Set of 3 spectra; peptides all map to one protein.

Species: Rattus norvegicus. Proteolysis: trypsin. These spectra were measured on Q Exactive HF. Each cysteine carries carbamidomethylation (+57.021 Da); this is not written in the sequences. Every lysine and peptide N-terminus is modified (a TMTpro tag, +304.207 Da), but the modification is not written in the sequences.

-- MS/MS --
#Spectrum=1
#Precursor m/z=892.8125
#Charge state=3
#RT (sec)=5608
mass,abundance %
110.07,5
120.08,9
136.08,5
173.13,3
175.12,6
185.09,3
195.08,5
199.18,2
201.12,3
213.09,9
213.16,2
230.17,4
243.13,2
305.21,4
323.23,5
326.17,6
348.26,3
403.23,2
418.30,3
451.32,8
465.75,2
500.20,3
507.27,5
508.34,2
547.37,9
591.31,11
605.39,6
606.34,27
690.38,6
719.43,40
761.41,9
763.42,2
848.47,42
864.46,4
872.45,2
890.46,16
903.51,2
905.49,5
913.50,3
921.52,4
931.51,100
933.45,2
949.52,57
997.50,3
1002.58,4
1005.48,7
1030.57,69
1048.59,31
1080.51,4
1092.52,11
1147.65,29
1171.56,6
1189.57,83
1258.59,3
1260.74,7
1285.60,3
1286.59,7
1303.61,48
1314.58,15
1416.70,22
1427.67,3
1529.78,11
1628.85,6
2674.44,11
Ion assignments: 175.12 y1 +R, 403.23 y3 +EV, 591.31 y5 +ST, 690.38 y6 +V, 761.41 y7 +A, 890.46 y8 +E, 1005.48 y9 +D, 1092.52 y10 +S, 1189.57 y11 +P, 1303.61 y12 +N, 1416.70 y13 +I, 1529.78 y14 +L, 1628.85 y15 +V, 864.46 y16(2+) +V, 507.27 b2 +SD, 606.34 b3 +V, 719.43 b4 +L, 848.47 b5 +E, 949.52 b6 +T, 1048.59 b7 +V, 1147.65 b8 +V, 1260.74 b9 +L, 872.45 y8-H2O, 1171.56 y11-H2O, 1285.60 y12-H2O, 1286.59 y12-NH3, 931.51 b6-H2O, 1030.57 b7-H2O, 921.52 a6, 173.13 TV-CO internal, 185.09 PS internal, 201.12 TV internal, 213.16 VL internal, 243.13 LE internal, 500.20 PSDEA internal, 305.21 cleaved tag
Top hit: SDVLETVVLINPSDEAVSTEVR
Confidence in the match: very strong

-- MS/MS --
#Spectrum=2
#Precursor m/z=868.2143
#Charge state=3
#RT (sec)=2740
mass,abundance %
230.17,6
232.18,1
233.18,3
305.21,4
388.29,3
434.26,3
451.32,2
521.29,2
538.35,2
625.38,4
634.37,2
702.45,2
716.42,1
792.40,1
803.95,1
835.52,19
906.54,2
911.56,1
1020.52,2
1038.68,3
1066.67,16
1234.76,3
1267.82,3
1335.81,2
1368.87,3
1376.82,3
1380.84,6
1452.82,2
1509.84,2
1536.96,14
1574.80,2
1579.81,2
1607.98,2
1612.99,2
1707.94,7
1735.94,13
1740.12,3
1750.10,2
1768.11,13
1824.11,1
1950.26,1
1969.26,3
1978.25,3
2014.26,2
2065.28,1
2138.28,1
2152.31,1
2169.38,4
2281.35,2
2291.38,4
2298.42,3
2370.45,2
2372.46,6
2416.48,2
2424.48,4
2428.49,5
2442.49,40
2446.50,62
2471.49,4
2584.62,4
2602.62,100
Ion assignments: 451.32 y1 +K, 538.35 y2 +S, 625.38 y3 +S, 835.52 y5 +PL, 1267.82 y6 +K, 1368.87 y7 +T, 1536.96 y9 +PA, 1969.26 y10 +K, 2169.38 y12 +SL, 434.26 b1 +E, 521.29 b2 +S, 634.37 b3 +L, 1066.67 b4 +K, 1234.76 b6 +PA, 1335.81 b7 +T, 1768.11 b8 +K, 1978.25 b10 +PL, 2065.28 b11 +S, 2152.31 b12 +S, 1750.10 b8-H2O, 1038.68 a4, 1740.12 a8, 1950.26 a10, 2602.62 precursor, 702.45 KPAT internal, 305.21 cleaved tag
Top hit: ESLKPATKPLSSK
Confidence in the match: very strong

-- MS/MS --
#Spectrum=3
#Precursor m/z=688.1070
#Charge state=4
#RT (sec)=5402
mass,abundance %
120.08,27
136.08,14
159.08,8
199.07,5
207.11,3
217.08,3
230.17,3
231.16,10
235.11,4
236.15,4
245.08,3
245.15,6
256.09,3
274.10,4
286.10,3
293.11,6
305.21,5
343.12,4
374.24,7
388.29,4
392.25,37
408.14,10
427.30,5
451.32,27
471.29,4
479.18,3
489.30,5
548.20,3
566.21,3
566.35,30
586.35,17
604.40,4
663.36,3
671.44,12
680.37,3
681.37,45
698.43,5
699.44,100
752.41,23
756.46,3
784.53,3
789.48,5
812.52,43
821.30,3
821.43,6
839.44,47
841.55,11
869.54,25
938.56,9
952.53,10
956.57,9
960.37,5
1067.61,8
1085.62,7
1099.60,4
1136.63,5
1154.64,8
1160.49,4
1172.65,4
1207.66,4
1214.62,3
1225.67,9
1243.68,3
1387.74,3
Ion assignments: 451.32 y1 +K, 566.35 y2 +D, 681.37 y3 +D, 752.41 y4 +A, 839.44 y5 +S, 952.53 y6 +L, 1099.60 y7 +F, 1214.62 y8 +D, 392.25 b1 +S, 489.30 b2 +P, 586.35 b3 +P, 699.44 b4 +L, 812.52 b5 +I, 869.54 b6 +G, 956.57 b7 +S, 1085.62 b8 +E, 1172.65 b9 +S, 1243.68 b10 +A, 663.36 y3-H2O, 821.43 y5-H2O, 471.29 b2-H2O, 938.56 b7-H2O, 1067.61 b8-H2O, 1154.64 b9-H2O, 1225.67 b10-H2O, 671.44 a4, 784.53 a5, 841.55 a6, 159.08 SA internal, 199.07 SE-H2O internal, 207.11 AY-CO internal, 217.08 SE internal, 235.11 AY internal, 245.08 ED internal, 256.09 GSE-H2O internal, 274.10 GSE internal, 293.11 YE internal, 408.14 YED internal, 479.18 AYED internal, 120.08 F immonium, 136.08 Y immonium, 305.21 cleaved tag
Top hit: SPPLIGSESAYEDFLSADDK
Confidence in the match: very strong

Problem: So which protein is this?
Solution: Microtubule-associated protein 1B (Map1b, P15205).